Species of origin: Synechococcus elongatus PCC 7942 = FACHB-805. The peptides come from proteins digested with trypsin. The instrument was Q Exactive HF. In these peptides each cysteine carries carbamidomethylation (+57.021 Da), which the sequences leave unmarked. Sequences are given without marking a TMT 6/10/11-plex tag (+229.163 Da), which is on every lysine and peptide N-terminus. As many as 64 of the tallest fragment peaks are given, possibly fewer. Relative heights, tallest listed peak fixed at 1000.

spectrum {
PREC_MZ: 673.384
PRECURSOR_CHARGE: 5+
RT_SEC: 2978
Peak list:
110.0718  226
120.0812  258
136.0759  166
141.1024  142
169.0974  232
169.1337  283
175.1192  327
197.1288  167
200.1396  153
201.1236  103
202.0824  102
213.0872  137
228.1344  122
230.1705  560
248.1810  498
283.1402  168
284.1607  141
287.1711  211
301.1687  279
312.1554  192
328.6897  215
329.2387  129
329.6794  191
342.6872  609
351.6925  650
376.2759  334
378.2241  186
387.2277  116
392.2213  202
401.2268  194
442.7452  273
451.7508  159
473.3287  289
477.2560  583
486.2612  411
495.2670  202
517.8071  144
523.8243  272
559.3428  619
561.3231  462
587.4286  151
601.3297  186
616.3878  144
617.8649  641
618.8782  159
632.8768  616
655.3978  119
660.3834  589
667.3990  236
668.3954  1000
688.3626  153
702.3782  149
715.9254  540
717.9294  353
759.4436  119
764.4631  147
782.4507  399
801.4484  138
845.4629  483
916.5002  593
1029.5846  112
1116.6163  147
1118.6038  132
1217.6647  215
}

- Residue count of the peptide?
  It contains 26 residues.

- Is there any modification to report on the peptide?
  No modifications to list.

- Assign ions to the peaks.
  {"y1": 376.2759, "y5": 764.4631, "y8^2": 517.8071, "y9^2": 561.3231, "y10^2": 617.8649, "y12^2": 715.9254, "y13^2": 759.4436, "b1": 587.4286, "b5^2": 523.8243, "b6^2": 559.3428, "b7^2": 632.8768, "b8^2": 668.3954, "b9^2": 717.9294, "b10^2": 782.4507, "int. SGG": 202.0824, "int. PAN": 283.1402, "int. SPV": 284.1607, "imm(H)": 110.0718, "imm(F)": 120.0812, "intact tag": 230.1705}

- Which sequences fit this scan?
  KPSFQAFAVEPANSPVLSGGRPGPHK
Conf.: 98%
Looks chimeric with: FSHTVTSIAGQPAFVAR [z=3] - y1 175.1192, b3 601.3297, y6 660.3834, b4 702.3782, b5 801.4484, y8 845.4629, y9 916.5002, y10 1029.5846, y11 1116.6163, y12 1217.6647